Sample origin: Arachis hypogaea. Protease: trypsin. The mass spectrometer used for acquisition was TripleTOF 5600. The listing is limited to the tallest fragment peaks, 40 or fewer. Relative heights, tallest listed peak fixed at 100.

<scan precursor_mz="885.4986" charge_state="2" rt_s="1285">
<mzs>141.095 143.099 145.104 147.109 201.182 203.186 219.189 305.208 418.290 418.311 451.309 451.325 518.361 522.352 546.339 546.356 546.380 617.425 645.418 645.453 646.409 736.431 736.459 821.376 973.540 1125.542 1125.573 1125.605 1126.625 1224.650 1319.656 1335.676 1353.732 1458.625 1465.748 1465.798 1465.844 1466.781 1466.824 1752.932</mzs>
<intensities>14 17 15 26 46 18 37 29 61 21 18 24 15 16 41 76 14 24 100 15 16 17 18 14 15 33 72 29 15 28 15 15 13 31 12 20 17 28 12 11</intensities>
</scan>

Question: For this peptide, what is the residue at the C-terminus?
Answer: It is lysine (K).

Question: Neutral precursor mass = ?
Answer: That works out to 1768.983 Da: (m/z − 1.00728) × 2.

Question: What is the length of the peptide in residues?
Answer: A total of 10 residues.

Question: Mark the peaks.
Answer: 418.290 = b1 | 451.325 = y1 | 518.361 = a2 | 522.352 = y2 | 546.356 = b2 | 617.425 = a3 | 645.418 = b3 | 1125.573 = y7 | 1224.650 = y8 | 1319.656 = b9 | 1335.676 = y9-NH3

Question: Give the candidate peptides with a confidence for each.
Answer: [iTRAQ8plex]-LQVPDDEFAK[iTRAQ8plex]
How sure: confident, 99%
Alternative assignments: -